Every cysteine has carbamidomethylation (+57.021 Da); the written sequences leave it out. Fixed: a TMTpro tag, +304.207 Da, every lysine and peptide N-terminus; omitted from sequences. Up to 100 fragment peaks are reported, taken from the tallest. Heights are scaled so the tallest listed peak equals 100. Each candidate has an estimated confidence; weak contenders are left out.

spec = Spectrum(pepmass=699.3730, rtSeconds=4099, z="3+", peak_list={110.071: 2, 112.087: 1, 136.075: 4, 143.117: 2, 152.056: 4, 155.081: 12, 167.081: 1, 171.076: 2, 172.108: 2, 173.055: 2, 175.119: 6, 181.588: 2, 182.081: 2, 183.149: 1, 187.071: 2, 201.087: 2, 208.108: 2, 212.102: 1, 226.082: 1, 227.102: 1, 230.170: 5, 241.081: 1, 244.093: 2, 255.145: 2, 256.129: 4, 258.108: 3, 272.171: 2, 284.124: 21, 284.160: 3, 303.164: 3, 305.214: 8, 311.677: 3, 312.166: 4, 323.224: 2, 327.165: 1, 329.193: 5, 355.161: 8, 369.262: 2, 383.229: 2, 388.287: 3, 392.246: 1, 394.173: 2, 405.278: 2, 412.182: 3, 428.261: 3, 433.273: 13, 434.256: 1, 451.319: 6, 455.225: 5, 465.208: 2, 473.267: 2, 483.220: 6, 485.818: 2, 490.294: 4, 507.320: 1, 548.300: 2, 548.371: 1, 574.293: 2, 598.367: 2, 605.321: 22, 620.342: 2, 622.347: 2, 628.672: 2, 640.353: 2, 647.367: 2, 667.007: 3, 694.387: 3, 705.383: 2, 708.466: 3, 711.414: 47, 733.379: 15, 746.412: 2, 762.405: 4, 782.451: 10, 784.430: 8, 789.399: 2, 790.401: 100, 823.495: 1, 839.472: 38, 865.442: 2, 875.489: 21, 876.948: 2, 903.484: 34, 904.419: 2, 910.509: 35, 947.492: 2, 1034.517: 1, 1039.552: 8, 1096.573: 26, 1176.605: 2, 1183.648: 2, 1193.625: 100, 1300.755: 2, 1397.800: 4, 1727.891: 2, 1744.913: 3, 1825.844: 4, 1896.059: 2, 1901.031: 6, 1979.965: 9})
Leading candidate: QGDQGIPGEAGAP[+15.9949]GLVGPR (0.90)
Modified residues: oxidation on P13 | Monoisotopic mass: 2095.0983 Da | Matched intensity: 80% | Protein: Collagen alpha-1(II) chain (Col2a1, P28481) | Order not shown by the fragments: G14-L15
Peak annotations:
* 175.119 = y1
* 272.171 = y2
* 329.193 = y3
* 428.261 = y4
* 598.367 = y6
* 711.414 = y7
* 782.451 = y8
* 839.472 = y9
* 910.509 = y10
* 1039.552 = y11
* 1096.573 = y12
* 1193.625 = y13
* 433.273 = b1
* 490.294 = b2
* 605.321 = b3
* 733.379 = b4
* 790.401 = b5
* 903.484 = b6
* 255.145 = y2-NH3
* 312.166 = y3-NH3
* 694.387 = y7-NH3
* 1176.605 = y13-NH3
* 473.267 = b2-NH3
* 405.278 = a1
* 705.383 = a4
* 762.405 = a5
* 875.489 = a6
* 155.081 = int. PG
* 171.076 = int. P[+15.9949]G
* 173.055 = int. GD
* 187.071 = int. GE
* 201.087 = int. EA
* 244.093 = int. DQ
* 258.108 = int. GEA
* 284.124 = int. PGE
* 284.160 = int. P[+15.9949]GL
* 355.161 = int. PGEA
* 383.229 = int. P[+15.9949]GLV
* 412.182 = int. PGEAG
* 483.220 = int. PGEAGA
* 112.087 = imm(R-NH3)
* 305.214 = cleaved tag

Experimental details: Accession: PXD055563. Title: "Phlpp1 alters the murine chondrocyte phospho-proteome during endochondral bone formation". Source species: Mus musculus. Conditions of this sample: material: chondrocytes; extract: phosphopeptide enriched (Fe-NTA); fraction: 04. Enzyme: trypsin. The experiment used Orbitrap Fusion Lumos as its mass spectrometer.